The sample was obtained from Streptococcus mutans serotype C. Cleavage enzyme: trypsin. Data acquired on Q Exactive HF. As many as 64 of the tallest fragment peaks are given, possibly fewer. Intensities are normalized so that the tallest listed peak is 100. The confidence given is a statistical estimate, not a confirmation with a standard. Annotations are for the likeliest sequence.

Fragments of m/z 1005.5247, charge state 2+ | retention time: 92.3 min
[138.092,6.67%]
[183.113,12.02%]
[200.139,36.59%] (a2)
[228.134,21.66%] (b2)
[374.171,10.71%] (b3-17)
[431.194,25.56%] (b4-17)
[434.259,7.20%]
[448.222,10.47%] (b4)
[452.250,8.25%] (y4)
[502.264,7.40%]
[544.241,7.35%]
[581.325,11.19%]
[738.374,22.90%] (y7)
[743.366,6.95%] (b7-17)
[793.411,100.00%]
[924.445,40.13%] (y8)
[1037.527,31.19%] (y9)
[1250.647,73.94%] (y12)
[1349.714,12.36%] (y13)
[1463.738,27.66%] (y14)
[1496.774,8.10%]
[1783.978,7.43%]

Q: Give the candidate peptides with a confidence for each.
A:
1. QVYGVNVGGVIWGTQAAYK | 0.99

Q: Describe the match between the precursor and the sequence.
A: The calculated value is m/z 1005.5258, and the resulting error is -1.1 ppm.

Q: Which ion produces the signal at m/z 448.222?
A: m/z 448.222 is identified as b4, representing the first 4 residues (QVYG), charge 1+.